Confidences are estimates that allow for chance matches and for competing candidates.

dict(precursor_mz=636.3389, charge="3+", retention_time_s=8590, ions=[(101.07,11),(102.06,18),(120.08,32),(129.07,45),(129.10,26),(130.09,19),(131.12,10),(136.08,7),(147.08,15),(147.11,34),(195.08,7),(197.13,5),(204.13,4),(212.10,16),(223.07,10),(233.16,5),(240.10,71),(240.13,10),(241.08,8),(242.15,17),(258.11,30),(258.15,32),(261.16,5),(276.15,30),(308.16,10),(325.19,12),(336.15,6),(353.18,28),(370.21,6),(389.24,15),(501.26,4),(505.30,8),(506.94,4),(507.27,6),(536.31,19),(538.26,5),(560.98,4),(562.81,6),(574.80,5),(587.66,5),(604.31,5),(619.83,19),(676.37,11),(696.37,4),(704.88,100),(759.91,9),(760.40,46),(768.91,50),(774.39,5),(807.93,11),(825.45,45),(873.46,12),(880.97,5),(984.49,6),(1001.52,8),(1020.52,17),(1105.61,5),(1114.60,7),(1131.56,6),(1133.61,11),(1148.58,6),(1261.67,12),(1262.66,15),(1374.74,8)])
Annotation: y1 +K 147.11; y2 +E 276.15; y3 +I 389.24; y4 +F 536.31; y8^2 505.30; y9^2 +D 562.81; y10^2 +N 619.83; y11^2 +L 676.37; y12^2 +G 704.88; y13^2 +Q 768.91; y14^2 +L 825.45; b2 +EQ 258.11; y1-18 129.10; y1-17 130.09; y2-18 258.15; y12-17^2 696.37; y13-18^2 759.91; y13-17^2 760.40; b2-18 240.10; b2-17 241.08; b3-18 353.18; b5-18 538.26; a1 102.06; int FI-28 233.16; int QL 242.15; int FI 261.16; int QLQ 370.21; imm. Q 101.07; imm. F 120.08
Proposed sequence: EQLQGLNDRFAVFIEK
Probability: 0.99
Not ruled out: none found
Mods: none | Theoretical neutral mass: 1905.9949 Da | Error: +0.0 ppm | Matched intensity: 69% | Bonds covered: 11 of 15 | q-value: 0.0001 | Precursor neutral mass: 1905.995 Da

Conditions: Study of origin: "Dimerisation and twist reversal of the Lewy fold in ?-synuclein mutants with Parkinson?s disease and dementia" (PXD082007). Biological source: Homo sapiens. Recorded for this sample: material: brain; extract: sarkosyl-insoluble fraction; method: label-free LC-MS/MS, Q Exactive Plus. The proteins underwent trypsin digestion. The method of fragmentation was HCD.